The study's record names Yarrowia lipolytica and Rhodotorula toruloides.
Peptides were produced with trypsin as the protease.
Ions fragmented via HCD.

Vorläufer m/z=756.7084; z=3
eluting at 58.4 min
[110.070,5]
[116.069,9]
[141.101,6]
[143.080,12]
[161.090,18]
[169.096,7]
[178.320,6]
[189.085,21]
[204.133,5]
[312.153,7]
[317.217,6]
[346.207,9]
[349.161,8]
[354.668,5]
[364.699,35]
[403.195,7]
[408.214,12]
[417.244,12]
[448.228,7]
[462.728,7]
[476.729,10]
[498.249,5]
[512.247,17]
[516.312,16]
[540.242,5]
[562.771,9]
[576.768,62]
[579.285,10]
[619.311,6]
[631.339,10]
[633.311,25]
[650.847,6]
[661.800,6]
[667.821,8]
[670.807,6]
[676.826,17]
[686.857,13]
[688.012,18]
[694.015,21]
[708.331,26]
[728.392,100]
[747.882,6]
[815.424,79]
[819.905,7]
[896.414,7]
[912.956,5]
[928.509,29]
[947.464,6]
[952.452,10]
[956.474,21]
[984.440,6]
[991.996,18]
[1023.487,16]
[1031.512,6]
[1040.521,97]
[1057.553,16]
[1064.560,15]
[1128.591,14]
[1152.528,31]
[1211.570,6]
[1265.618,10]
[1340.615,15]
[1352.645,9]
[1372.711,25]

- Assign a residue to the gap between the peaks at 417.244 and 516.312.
  Difference 99.068, in line with valine (V) (residue mass 99.068).

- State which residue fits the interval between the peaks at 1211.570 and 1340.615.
  The gap amounts to 129.045; the matching residue is glutamate (E) at residue mass 129.043.

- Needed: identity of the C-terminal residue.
  Lysine (K)

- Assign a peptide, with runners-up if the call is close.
  STPASSVHEPFAELSPDVAAQK - confident, 99%

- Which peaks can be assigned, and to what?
  110.070  imm(H)
141.101  internal PA-CO
143.080  internal AA
161.090  a2
169.096  internal PA
189.085  b2
312.153  internal PDV
346.207  y3
364.699  y7^2+
408.214  y8^2+
417.244  y4
516.312  y5
579.285  internal PASSVH
631.339  y6
661.800  b13-H2O^2+
670.807  b13^2+
686.857  y13^2+
694.015  y20^3+
728.392  y7
815.424  y8
819.905  y15^2+
896.414  b9
912.956  y17^2+
928.509  y9
947.464  y18-H2O^2+
956.474  y18^2+
991.996  y19^2+
1031.512  y20-H2O^2+
1040.521  y20^2+
1057.553  y10
1128.591  y11
1211.570  b12
1340.615  b13
1372.711  y13